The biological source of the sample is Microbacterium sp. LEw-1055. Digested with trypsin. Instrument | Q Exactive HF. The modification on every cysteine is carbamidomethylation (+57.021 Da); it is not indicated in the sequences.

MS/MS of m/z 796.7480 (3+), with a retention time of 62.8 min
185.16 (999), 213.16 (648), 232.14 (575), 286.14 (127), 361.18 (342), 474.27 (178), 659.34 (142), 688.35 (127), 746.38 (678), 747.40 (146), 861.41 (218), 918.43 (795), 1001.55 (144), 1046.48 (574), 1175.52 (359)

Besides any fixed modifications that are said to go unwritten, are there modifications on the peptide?
No reportable modification.

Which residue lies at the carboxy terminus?
Arginine [R].

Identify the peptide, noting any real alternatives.
VIITKDETTIVEGAGDSGQIEGR (99%)

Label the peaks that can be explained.
y2 at 232.14, y3 at 361.18, y4 at 474.27, y6 at 659.34, y7 at 746.38, y8 at 861.41, y9 at 918.43, y11 at 1046.48, y12 at 1175.52, b2 at 213.16, b9 at 1001.55, a2 at 185.16, int VEG at 286.14

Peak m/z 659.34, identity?
At m/z 659.34 the ion is y6, which denotes the last 6 residues (GQIEGR), charge 1+.

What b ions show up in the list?
b2 and b9.

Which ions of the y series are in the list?
y2, y3, y4, y6, y7, y8, y9, y11 and y12.

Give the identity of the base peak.
The peak at m/z 185.16 comes from a2, that is, the first 2 residues (VI), charge 1+, minus CO.